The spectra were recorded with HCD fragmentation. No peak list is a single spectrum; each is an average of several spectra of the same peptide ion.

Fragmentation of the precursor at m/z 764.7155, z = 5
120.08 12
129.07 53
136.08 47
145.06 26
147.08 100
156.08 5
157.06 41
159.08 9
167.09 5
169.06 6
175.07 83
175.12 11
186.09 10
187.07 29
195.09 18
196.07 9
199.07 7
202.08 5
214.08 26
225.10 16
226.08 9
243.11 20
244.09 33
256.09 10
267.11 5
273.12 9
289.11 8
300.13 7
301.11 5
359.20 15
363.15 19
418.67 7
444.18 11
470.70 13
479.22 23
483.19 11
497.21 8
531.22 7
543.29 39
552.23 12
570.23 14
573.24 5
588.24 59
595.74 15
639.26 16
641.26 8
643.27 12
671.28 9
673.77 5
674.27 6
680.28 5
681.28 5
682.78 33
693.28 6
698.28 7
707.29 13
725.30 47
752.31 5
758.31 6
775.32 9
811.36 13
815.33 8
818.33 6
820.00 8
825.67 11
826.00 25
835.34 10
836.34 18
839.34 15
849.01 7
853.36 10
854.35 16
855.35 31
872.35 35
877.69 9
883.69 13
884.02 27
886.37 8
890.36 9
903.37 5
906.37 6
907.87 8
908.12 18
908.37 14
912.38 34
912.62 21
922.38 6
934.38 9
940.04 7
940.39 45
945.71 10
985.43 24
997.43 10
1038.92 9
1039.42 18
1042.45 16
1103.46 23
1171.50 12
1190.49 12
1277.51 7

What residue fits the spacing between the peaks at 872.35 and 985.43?
Taking the difference yields 113.08, in agreement with leucine or isoleucine (L/I), residue mass 113.08.

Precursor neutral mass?
Neutral mass = 5 × (m/z − 1.00728) = 3818.541 Da.

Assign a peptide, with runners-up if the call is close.
SSSSGQHGSGLGESSGFGHHESSSGQSSSYSQHGSGSGHS - 99%

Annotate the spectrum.
F immonium	120.08
Y immonium	136.08
internal SG	145.06
a2	147.08
b2-H2O	157.06
internal GE-CO	159.08
internal HG-CO	167.09
internal GE-H2O	169.06
b2	175.07
internal GQ	186.09
internal GE	187.07
internal HG	195.09
internal GSG	202.08
y2-H2O	225.10
y2	243.11
b3-H2O	244.09
internal HE	267.11
internal SGQ	273.12
internal GSGS	289.11
y3	300.13
y8++	363.15
y9-NH3++	418.67
y5	444.18
y10++	470.70
y6	531.22
y11++	552.23
y7-H2O	570.23
y7	588.24
y12++	595.74
y13++	639.26
b7	671.28
y14-H2O++	673.77
y14-H2O++ M+1	674.27
y14++	682.78
b16-NH3++	693.28
y8-H2O	707.29
y8	725.30
b17++	775.32
b9	815.33
y25+++	825.67
y25+++ M+1	826.00
y9-H2O	835.34
y9	853.36
b10	872.35
y27+++	883.69
y27+++ M+1	884.02
b29+++	906.37
y10-H2O	922.38
y10	940.39
y29+++	945.71
b11	985.43
y21++	1038.92
y21++ M+1	1039.42
b12	1042.45
y11	1103.46
b13	1171.50
y12	1190.49
y13	1277.51

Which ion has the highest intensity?
At m/z 147.08: a2, corresponding to the first 2 residues (SS), charge 1+, minus CO.

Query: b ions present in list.
b2, b7, b9, b10, b11, b12, b13, b17 and b29.